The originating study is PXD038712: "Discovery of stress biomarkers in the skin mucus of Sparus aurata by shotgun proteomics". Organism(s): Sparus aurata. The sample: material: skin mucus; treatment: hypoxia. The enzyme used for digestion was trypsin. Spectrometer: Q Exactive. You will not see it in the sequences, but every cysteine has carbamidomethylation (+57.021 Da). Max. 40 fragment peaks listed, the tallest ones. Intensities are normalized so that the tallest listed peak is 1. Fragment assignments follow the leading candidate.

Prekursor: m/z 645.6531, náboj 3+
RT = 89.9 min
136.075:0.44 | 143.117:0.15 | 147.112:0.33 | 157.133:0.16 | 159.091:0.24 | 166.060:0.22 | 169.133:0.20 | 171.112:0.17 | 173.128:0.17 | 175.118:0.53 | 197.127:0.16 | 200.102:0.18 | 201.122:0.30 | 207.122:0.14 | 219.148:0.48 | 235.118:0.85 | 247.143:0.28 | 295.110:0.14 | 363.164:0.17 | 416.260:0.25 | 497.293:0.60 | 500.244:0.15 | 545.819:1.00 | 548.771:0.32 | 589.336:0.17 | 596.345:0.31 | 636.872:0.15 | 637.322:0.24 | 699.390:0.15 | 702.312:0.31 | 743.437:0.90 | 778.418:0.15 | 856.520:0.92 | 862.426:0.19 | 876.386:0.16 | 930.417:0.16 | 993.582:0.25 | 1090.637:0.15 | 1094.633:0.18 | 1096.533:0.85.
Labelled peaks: 136.075 = imm Y; 175.118 = y1; 219.148 = a2; 247.143 = b2; 363.164 = int AQY; 500.244 = y8(2+); 548.771 = y9(2+); 862.426 = y7; 1096.533 = y9
Peptide call: VFAQYMVPHNLETTER [90%]
Bonds covered: 5 of 15; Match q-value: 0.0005; From protein: PDS5 cohesin associated factor B (PDS5B, A0A671XSJ4); Residues the ladder does not order: V1-F2, A3-V7, N10-E15
Likely interfering peptide: LSPHLVLDQLR [z=2] - 201.122 = b2; 416.260 = y3; 743.437 = y6; 856.520 = y7; 993.582 = y8; 1090.637 = y9